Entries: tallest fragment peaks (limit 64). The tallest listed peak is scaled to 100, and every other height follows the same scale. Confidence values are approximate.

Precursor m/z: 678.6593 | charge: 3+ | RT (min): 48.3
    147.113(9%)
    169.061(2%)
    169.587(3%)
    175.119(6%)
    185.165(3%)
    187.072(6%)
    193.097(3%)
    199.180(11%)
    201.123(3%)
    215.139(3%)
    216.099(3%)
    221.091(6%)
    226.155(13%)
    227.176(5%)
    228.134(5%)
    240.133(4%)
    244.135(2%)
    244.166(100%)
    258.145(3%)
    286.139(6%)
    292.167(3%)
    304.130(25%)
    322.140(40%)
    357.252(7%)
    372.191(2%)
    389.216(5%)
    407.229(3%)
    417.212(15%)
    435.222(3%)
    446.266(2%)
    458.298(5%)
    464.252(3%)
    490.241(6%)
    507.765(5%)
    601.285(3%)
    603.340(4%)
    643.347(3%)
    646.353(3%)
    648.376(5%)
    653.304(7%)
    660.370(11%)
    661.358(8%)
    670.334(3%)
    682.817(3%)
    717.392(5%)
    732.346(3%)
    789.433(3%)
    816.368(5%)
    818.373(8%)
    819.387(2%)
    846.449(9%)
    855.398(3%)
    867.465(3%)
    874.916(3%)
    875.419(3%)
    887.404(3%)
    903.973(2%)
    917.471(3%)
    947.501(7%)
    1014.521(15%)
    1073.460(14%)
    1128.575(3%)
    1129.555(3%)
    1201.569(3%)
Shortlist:
- EGVIGDVYKGEAYYSNNR 99%
PTMs: none; Formula: C89H132N24O31; Calculated mass: 2032.9490 Da; Precursor mass error: +3.5 ppm; Backbone bonds with an ion: 12 of 17; Protein match: Gfo/Idh/MocA family oxidoreductase (V1I91_16355, A0ABU7IXD0); Location: 181-198
Fragment assignments: 175.119 = y1, 490.241 = y4, 653.304 = y5, 816.368 = y6, 887.404 = y7, 1073.460 = y9, 1201.569 = y10, 601.285 = y10^2+, 682.817 = y11^2+, 732.346 = y12^2+, 818.373 = y14^2+, 874.916 = y15^2+, 187.072 = b2, 286.139 = b3, 670.334 = b7, 169.061 = b2-H2O, 1129.555 = b11-H2O, 258.145 = a3, 875.419 = y15^2+ 13C

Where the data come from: The sample under study is from Maribacter sp. MAR_2009_72. Conditions of this sample: strain: MAR_2009_72 (DSM 29384); material: cells; medium: HaHa_100V with 0.3 g/L casamino acids; treatment: galactose; dose: 2 g/L; time: harvest at OD600 0.25. The sample was digested using trypsin. Instrument: Q Exactive HF, HCD.